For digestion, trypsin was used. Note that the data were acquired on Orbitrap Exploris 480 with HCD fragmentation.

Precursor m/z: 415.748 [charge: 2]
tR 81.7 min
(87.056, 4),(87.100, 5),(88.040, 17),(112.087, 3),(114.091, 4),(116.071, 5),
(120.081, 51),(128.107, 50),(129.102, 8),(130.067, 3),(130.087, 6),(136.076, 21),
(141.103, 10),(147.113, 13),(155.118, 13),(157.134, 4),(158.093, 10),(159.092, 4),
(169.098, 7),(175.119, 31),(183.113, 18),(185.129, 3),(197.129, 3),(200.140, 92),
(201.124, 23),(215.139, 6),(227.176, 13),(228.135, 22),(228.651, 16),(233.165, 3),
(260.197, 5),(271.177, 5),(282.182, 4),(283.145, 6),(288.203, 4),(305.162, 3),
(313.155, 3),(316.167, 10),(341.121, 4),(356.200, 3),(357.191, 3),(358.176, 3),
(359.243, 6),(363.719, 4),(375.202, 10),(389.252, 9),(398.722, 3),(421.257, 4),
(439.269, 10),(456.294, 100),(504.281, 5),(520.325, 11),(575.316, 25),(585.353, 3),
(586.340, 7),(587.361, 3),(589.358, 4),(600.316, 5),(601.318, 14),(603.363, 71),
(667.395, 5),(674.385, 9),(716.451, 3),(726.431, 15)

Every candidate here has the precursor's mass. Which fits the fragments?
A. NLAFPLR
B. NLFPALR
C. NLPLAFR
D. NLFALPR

NLFPALR, choice B. Count of matched b and y ions: 5 for A, 9 for B, 4 for C and 7 for D.

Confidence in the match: very high, 99%
Explained peaks: {"y1": 175.12, "y2": 288.20, "y3": 359.24, "y4": 456.29, "y4^2+": 228.65, "y5": 603.36, "y6": 716.45, "b2": 228.14, "b3": 375.20, "y1-NH3": 158.09, "y2-NH3": 271.18, "y4-NH3": 439.27, "y5-NH3": 586.34, "b3-H2O": 357.19, "b3-NH3": 358.18, "a1": 87.06, "a2": 200.14, "PA-CO internal": 141.10, "AL-CO internal": 157.13, "PA internal": 169.10, "AL internal": 185.13, "PAL internal": 282.18, "FPA internal": 316.17, "R-NH3 immonium": 112.09, "F immonium": 120.08}